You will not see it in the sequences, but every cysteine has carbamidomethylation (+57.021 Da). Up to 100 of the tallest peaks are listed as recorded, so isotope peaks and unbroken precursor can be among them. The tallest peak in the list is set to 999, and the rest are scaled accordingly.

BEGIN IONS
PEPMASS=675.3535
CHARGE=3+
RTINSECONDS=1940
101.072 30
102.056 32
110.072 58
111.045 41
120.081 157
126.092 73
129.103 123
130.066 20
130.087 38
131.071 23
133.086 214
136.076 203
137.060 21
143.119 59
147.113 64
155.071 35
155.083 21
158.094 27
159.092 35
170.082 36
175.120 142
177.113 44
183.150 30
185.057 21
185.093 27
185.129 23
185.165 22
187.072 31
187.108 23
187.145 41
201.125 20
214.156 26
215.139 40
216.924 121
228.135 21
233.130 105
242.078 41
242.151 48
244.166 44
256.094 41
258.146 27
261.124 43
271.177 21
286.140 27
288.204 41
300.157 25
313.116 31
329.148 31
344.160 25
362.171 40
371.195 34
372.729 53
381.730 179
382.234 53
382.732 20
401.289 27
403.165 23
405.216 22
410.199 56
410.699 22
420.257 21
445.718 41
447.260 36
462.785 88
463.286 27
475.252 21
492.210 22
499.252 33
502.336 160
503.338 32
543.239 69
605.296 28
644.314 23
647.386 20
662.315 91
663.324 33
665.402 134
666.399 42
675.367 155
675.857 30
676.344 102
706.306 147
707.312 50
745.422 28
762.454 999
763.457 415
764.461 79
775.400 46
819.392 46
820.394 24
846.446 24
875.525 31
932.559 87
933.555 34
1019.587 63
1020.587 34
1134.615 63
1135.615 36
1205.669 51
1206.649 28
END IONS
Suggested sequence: K[Malonyl]AEQYLADSGLPYTIIR (0.50); alternatively K[Malonyl]AEQYLADSGIPYTIIR (0.50)
Labelled peaks for the first candidate: 175.120 -> y1; 288.204 -> y2; 401.289 -> y3; 502.336 -> y4; 665.402 -> y5; 762.454 -> y6; 381.730 -> y6²⁺; 932.559 -> y8; 1019.587 -> y9; 1134.615 -> y10; 286.140 -> b2; 543.239 -> b4; 706.306 -> b5; 819.392 -> b6; 410.199 -> b6²⁺; 445.718 -> b7²⁺; 158.094 -> y1-NH3; 271.177 -> y2-NH3; 647.386 -> y5-H2O; 745.422 -> y6-NH3; 372.729 -> y6-H2O²⁺; 187.108 -> a1; 258.146 -> a2; 185.129 -> internal-LA; 187.072 -> internal-AD; 187.145 -> internal-TI-CO; 215.139 -> internal-TI; 233.130 -> internal-PY-CO; 261.124 -> internal-PY; 300.157 -> internal-LAD; 329.148 -> internal-AEQ; 344.160 -> internal-PYT-H2O; 362.171 -> internal-PYT; 405.216 -> internal-QYL; 475.252 -> internal-LPYT; 492.210 -> internal-AEQY; 101.072 -> imm. Q; 102.056 -> imm. E; 136.076 -> imm. Y; 382.234 -> y6²⁺ 13C; 382.732 -> y6²⁺ 13C2; 410.699 -> b6²⁺ 13C; 503.338 -> y4 13C; 666.399 -> y5 13C; 707.312 -> b5 13C; 763.457 -> y6 13C; 764.461 -> y6 13C2; 820.394 -> b6 13C; 933.555 -> y8 13C; 1020.587 -> y9 13C; 1135.615 -> y10 13C

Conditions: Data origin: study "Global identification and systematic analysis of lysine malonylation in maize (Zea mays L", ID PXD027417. Biological source: Zea mays. Experimental condition: strain: Qingnong-11; material: young leaves; time: four-leaf stage; setting: greenhouse, 25 °C; extract: anti-malonyllysine antibody enrichment of tryptic peptides. Enzymatic digestion was performed using trypsin. Recorded with HCD fragmentation (instrument: Q Exactive Plus).